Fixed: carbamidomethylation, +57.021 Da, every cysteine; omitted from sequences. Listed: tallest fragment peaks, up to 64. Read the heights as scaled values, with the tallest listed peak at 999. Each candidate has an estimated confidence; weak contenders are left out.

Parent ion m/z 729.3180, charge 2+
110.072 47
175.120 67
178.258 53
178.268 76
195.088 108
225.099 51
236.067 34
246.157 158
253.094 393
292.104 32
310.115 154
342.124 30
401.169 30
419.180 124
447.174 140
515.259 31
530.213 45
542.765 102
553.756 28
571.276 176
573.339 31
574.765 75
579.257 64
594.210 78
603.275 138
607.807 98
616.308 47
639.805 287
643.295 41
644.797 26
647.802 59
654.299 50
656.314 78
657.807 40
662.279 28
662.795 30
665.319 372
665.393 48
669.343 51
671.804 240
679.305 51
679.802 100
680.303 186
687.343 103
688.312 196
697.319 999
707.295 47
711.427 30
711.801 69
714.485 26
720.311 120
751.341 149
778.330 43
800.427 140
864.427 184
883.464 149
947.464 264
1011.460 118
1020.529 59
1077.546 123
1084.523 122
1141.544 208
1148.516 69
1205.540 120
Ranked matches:
1) DHGHM[Oxidation]LATGM[Oxidation]EAR (99%)
Mods: oxidation on M5 and oxidation on M10; Chemical formula: C57H92N20O21S2; Calculated mass: 1456.6187 Da; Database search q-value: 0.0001; Source protein: Pyruvate dehydrogenase E1 component subunit alpha (pdhA1, Q2K8W7); Residues: 95-107; Species: Rhizobium etli; Precursor neutral mass: 1456.621 Da; Order not shown by the fragments: G9-E11
Fragment annotation: {"110.072": "imm H", "175.120": "y1", "225.099": "a2", "246.157": "y2", "253.094": "b2", "292.104": "b3-H2O", "310.115": "b3", "342.124": "GHM[Oxidation] internal", "419.180": "a4", "447.174": "b4", "515.259": "y5-CH4SO", "530.213": "b5-CH4SO", "542.765": "y10-CH4SO^2+", "571.276": "y11-CH4SO^2+", "574.765": "y10^2+", "579.257": "y5", "594.210": "b5", "603.275": "y11^2+", "616.308": "y6-CH4SO", "639.805": "y12-CH4SO^2+", "643.295": "b6-CH4SO", "662.795": "y12-H2O^2+", "671.804": "y12^2+", "680.303": "y6", "687.343": "y7-CH4SO", "697.319": "p-CH4SO^2+", "707.295": "b6", "720.311": "p-H2O^2+", "751.341": "y7", "778.330": "b7", "800.427": "y8-CH4SO", "864.427": "y8", "947.464": "y9-CH4SO", "1011.460": "y9", "1084.523": "y10-CH4SO", "1141.544": "y11-CH4SO", "1148.516": "y10", "1205.540": "y11"}

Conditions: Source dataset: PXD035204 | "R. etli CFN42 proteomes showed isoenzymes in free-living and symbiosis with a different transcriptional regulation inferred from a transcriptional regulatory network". The biological material was derived from Rhizobium etli CFN 42. Experimental condition: strain: CFN42; material: free-living cells; setting: free-living culture; time: 6 h growth; medium: minimal medium with ammonium chloride and succinate. Enzyme: trypsin. The instrument in this experiment was LTQ; ions were fragmented by HCD.